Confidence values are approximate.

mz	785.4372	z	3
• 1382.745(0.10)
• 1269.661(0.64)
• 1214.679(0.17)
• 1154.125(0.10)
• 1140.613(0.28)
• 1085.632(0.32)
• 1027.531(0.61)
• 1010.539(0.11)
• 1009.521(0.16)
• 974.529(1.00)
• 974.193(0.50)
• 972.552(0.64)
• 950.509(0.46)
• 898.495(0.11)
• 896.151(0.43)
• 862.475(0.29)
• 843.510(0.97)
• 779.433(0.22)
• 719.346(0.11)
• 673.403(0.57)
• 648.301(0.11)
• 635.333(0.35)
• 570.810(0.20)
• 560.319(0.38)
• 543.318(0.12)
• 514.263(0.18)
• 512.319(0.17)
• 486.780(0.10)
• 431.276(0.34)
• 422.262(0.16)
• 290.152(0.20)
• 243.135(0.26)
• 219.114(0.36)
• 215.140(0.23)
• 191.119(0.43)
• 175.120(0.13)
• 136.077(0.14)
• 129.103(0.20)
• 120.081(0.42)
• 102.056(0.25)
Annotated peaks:
* 175.120 = y1
* 431.276 = y4
* 560.319 = y5
* 673.403 = y6
* 843.510 = y8
* 422.262 = y8(2+)
* 972.552 = y9
* 486.780 = y9(2+)
* 1085.632 = y10
* 543.318 = y10(2+)
* 1214.679 = y11
* 779.433 = y14(2+)
* 243.135 = b2
* 512.319 = b4
* 898.495 = b8
* 1027.531 = b9
* 514.263 = b9(2+)
* 1140.613 = b10
* 570.810 = b10(2+)
* 1269.661 = b11
* 635.333 = b11(2+)
* 1382.745 = b12
* 1009.521 = b9-H2O
* 102.056 = a1
* 215.140 = a2
Likeliest peptide: EILRPGMTELELEGLLEGKAR
Reliability: 99%
Calculated mass: 2353.2675 Da
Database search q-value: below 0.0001
Source protein: Creatinase/Aminopeptidase P/Spt16, N-terminal (DEACI_0686, A0A8S0XV61)
Protein positions: 160-180
Observed mass: 2353.290 Da
Order taken from the database: E1-I2, L3-R4, P5-M7, G14-L15, G18-A20

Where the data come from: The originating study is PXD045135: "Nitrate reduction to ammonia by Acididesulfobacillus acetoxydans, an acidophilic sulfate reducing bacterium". Origin (species): Acididesulfobacillus acetoxydans. Experimental condition: strain: DSM 29876; material: cells; medium: anoxic basal medium with glycerol and yeast extract; time: mid-exponential phase; treatment: sulfate as electron acceptor (20 mM sulfate). The proteins were cleaved with trypsin. Spectra were recorded on Orbitrap Exploris 480 using HCD fragmentation.